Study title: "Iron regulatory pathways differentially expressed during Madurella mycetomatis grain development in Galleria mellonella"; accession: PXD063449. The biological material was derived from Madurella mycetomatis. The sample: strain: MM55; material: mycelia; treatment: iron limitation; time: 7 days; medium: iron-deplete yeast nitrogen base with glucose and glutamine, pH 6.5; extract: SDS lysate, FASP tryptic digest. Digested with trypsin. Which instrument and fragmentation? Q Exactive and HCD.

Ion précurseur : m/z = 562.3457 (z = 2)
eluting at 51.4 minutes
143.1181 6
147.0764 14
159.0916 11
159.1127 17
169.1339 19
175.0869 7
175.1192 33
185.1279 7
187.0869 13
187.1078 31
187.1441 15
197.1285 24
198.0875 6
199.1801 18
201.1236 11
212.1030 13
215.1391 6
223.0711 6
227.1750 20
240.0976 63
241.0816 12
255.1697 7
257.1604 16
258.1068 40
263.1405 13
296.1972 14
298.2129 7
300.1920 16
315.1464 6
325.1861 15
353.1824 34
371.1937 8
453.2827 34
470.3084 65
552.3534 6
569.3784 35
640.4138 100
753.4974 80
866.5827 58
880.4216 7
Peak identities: 175.1192 y1 | 470.3084 y4 | 569.3784 y5 | 640.4138 y6 | 753.4974 y7 | 866.5827 y8 | 258.1068 b2 | 371.1937 b3 | 257.1604 y2-NH3 | 453.2827 y4-NH3 | 552.3534 y5-NH3 | 240.0976 b2-H2O | 241.0816 b2-NH3 | 353.1824 b3-H2O | 169.1339 int(VP-CO) | 185.1279 int(LA) | 197.1285 int(VP) | 199.1801 int(LL-CO) | 227.1750 int(LL) | 296.1972 int(VPV) | 298.2129 int(LLA)
First choice: EQLLAVPVVR (0.99)
PTMs: none | Calculated monoisotopic mass: 1122.6761 Da | Precursor mass error: +0.7 ppm | Share of listed intensity explained: 76% | Bonds covered: 6 of 9 | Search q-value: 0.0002 | Observed mass: 1122.677 Da | Residues whose order the peaks leave open: E1-Q2, P7-V9